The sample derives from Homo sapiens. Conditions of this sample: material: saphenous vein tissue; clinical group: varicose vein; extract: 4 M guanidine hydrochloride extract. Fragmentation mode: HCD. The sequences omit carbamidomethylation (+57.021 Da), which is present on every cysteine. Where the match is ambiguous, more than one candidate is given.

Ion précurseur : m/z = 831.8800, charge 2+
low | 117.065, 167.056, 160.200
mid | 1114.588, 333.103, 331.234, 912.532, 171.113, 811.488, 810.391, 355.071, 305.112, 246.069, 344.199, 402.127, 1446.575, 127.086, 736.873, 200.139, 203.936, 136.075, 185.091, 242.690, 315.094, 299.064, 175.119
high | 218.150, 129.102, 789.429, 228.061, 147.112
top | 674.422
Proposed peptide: [+43.0058]-SDSSESDTHPFVIAK (confidence 0.99)
Mods: carbamylation on the N-terminus
Chemical formula: C70H107N19O28
Bonds covered: 9 of 14
Protein match: Versican core protein (VCAN, P13611)
Order not fixed by the main ion series: S1-D2, S4-E5, S6-D7, P10-V12
Labelled peaks:
y6 674.42
y2 218.15
y1-H2O 129.10
b2-H2O 228.06
y1 147.11
y10 1114.59
b3 333.10
y3 331.23
y8 912.53
y7 811.49
a3 305.11
b2 246.07
internal PFV 344.20
b4-H2O 402.13
y2-H2O 200.14
b3-H2O 315.09